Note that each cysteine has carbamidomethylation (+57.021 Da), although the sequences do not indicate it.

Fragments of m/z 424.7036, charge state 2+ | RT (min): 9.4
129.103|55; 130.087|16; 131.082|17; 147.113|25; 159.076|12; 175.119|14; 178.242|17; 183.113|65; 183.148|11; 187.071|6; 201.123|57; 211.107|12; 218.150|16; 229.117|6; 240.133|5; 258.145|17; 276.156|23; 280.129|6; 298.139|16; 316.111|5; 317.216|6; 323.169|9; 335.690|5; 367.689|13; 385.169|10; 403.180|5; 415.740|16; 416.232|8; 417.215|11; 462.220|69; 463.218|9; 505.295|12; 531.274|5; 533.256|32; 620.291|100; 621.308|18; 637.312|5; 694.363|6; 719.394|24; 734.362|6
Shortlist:
1) EVSAGEEK	99%
PTMs: none
Elemental formula: C34H57N9O16
Theoretical neutral mass: 847.3923 Da
Intensity explained: 60%
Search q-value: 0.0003
Ions assigned: 129.10 y1-H2O; 130.09 y1-NH3; 131.08 int. SA-CO; 147.11 y1; 159.08 int. SA; 187.07 int. GE; 201.12 a2; 211.11 b2-H2O; 229.12 b2; 258.15 y2-H2O; 276.16 y2; 298.14 b3-H2O; 462.22 y4; 533.26 y5; 620.29 y6

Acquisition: Sample from Moorella thermoacetica ATCC 39073. Experimental condition: strain: ATCC 39073. The proteins had been digested by trypsin. The measurements used Orbitrap Fusion Lumos as the mass spectrometer and HCD for fragmentation.